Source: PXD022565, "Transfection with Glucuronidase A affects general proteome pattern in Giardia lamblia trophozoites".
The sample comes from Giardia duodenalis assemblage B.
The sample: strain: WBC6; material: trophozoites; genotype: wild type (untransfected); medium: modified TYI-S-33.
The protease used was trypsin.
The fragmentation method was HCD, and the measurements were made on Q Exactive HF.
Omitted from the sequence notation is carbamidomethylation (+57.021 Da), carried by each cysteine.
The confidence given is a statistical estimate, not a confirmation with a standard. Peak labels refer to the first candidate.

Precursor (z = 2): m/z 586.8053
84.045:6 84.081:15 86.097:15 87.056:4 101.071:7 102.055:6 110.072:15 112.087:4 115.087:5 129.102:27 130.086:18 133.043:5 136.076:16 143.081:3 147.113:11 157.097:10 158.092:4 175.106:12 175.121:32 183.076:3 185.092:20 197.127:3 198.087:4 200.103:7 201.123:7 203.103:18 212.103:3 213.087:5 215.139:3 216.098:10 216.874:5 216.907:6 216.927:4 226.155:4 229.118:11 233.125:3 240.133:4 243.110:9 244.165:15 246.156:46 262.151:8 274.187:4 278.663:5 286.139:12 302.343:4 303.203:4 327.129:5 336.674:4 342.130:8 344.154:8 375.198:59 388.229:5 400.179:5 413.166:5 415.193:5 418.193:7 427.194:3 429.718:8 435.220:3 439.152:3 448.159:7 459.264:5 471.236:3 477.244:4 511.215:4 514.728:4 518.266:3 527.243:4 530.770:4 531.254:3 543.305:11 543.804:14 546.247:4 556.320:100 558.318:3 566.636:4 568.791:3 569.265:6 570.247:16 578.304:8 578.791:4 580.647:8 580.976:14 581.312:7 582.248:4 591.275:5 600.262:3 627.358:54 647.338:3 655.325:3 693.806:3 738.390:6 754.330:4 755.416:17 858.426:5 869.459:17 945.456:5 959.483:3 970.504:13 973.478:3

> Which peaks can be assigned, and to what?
[(175.121, "y_1 +R"), (274.187, "y_2 +V"), (388.229, "y_4 +GG"), (459.264, "y_5 +A"), (556.320, "y_6 +P"), (278.663, "y_6 2+"), (627.358, "y_7 +A"), (755.416, "y_8 +Q"), (869.459, "y_9 +N"), (970.504, "y_10 +T"), (203.103, "b_2 +TT"), (418.193, "b_4 +TN"), (546.247, "b_5 +Q"), (158.092, "y_1-NH3"), (738.390, "y_8-NH3"), (477.244, "y_10-NH3 2+"), (185.092, "b_2-H2O"), (286.139, "b_3-H2O"), (400.179, "b_4-H2O"), (600.262, "b_6-NH3"), (175.106, "a_2"), (240.133, "internal APA"), (344.154, "internal TNQ"), (415.193, "internal TNQA"), (84.045, "immonium Q-NH3"), (87.056, "immonium N"), (101.071, "immonium Q"), (112.087, "immonium R-NH3")]

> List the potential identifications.
TTTNQAPAGGVR
Probability correct: 0.99
Likely co-fragmented peptide: VESPNSTSGAPK, charge 2, m/z 587.29; its peaks: y_1 147.113, b_2 229.118, y_2 244.165, b_5 527.243, y_7 647.338, y_9 858.426, y_10 945.456